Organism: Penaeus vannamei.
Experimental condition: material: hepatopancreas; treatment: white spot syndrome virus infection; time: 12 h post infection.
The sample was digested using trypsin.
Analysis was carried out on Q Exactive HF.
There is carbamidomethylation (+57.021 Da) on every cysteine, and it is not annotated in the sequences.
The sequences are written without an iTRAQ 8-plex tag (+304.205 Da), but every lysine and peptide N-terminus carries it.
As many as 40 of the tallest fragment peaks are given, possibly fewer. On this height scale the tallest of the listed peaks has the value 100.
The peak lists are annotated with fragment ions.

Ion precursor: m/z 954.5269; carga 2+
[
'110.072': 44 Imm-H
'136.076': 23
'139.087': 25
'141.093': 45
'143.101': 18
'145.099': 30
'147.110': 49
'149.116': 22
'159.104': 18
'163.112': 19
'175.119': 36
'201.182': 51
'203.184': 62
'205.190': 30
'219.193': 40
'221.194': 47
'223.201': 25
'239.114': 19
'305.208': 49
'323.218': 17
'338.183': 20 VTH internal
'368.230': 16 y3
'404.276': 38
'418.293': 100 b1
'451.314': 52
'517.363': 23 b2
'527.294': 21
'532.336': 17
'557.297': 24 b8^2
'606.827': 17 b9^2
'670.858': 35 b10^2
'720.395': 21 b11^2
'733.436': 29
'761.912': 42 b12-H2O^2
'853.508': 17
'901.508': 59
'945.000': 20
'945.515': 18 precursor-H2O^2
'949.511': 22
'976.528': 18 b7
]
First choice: LVTEGGDHVQVTHVL
Certainty: confident
Theoretical neutral mass: 1907.0419 Da | Error: -1.4 ppm | Share of listed intensity explained: 30% | Source protein: Condensation domain-containing protein (C7M84_019333, A0A3R7SIT6) | Protein positions: 436-450 | Taxon: Penaeus vannamei | Observed mass: 1907.039 Da | Termini: one end was not made by the enzyme | Order not fixed by the main ion series: T3-D7, H13-L15